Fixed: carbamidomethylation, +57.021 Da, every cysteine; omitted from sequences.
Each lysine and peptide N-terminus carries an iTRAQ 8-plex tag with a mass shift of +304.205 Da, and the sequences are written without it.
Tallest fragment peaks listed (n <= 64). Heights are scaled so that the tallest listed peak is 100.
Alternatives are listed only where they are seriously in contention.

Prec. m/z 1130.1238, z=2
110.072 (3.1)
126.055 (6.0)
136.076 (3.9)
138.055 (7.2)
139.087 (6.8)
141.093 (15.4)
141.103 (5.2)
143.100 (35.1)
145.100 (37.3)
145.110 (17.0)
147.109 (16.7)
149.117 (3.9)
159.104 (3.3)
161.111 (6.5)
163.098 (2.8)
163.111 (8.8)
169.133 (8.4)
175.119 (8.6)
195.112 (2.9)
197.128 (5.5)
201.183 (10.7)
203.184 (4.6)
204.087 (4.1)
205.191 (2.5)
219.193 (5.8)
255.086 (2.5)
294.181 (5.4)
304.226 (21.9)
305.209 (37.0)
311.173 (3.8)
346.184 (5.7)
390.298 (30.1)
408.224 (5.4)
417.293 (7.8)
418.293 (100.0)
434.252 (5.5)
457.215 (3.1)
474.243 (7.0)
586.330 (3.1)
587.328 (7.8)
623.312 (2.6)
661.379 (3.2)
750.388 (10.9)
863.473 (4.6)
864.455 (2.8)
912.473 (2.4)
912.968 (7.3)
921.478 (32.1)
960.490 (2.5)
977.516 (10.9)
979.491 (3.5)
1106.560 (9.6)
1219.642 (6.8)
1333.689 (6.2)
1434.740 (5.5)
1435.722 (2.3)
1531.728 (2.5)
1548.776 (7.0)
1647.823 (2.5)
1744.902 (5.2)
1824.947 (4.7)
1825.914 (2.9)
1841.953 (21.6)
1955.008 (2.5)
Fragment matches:
175.119 → y1 +R
346.184 → y3 +GN
474.243 → y4 +Q
587.328 → y5 +L
750.388 → y6 +Y
863.473 → y7 +L
977.516 → y8 +N
1106.560 → y9 +E
1219.642 → y10 +L
1333.689 → y11 +N
1434.740 → y12 +T
1548.776 → y13 +N
1744.902 → y15 +PV
1841.953 → y16 +P
921.478 → y16^2
418.293 → b1 +I
457.215 → y4-17
960.490 → y8-17
912.473 → y16-18^2
912.968 → y16-17^2
390.298 → a1
169.133 → internal PV-28
195.112 → internal PP
197.128 → internal PV
294.181 → internal PPV
311.173 → internal PVN
408.224 → internal PPVN
623.312 → internal PPVNTN
136.076 → Imm-Y
What it could be:
1. IPPVNTNLENLYLQGNR - 99%
Mods: only the fixed ones | Elemental formula: C93[13C]7H163N28[15N]O30 | Monoisotopic mass: 2258.2326 Da | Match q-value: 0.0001 | Protein's organism: Homo sapiens | Neutral mass: 2258.233 Da

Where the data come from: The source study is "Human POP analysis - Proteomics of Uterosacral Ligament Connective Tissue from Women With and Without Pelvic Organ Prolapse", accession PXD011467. The sample derives from Homo sapiens. Sample conditions: material: uterosacral ligament connective tissue. The proteins were cleaved with trypsin. Spectra from Q Exactive.